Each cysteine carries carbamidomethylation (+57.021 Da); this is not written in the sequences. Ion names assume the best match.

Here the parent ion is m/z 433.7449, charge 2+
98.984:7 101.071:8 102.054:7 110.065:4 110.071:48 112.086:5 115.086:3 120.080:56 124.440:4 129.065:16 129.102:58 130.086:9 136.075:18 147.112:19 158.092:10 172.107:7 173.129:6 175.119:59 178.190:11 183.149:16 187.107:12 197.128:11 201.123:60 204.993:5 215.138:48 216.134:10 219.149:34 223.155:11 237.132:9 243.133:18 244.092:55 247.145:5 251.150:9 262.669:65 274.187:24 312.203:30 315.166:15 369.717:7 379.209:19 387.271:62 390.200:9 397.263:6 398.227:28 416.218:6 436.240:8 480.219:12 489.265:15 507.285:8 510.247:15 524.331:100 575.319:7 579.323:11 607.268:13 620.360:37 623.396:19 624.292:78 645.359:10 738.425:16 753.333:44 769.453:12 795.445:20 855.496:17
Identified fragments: 175.12 is y1 +R; 274.19 is y2 +V; 387.27 is y3 +I; 524.33 is y4 +H; 262.67 is y4 2+; 623.40 is y5 +V; 312.20 is y5 2+; 738.43 is y6 +D; 369.72 is y6 2+; 795.45 is y7 +G; 398.23 is y7 2+; 129.07 is b2 +AG; 244.09 is b3 +D; 480.22 is b5 +VH; 158.09 is y1-NH3; 101.07 is a2; 223.16 is int HI-CO; 251.15 is int HI; 110.07 is imm H; 112.09 is imm R-NH3
Putative peptide: AGDVHIVR
Conf.: 99%
Not ruled out: none
Modified residues: none
Molecular formula: C37H63N13O11
Mass error: -2.0 ppm
Intensity explained: 44%
Backbone bonds with an ion: 7 of 7
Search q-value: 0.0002
Species: Homo sapiens
Observed mass: 865.475 Da
Specificity: one end was not made by the enzyme
Order taken from the database: none

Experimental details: Derived from Homo sapiens. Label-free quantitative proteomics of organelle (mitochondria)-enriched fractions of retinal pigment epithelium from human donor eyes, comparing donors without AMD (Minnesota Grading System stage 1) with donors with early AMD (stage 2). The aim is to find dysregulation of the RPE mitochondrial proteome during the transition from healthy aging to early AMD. Recorded for this sample: material: retinal pigment epithelium, organelle-enriched fraction; clinical group: early AMD (Minnesota Grading System stage 2). Digested with trypsin. Instrument for these spectra: Orbitrap Fusion Lumos.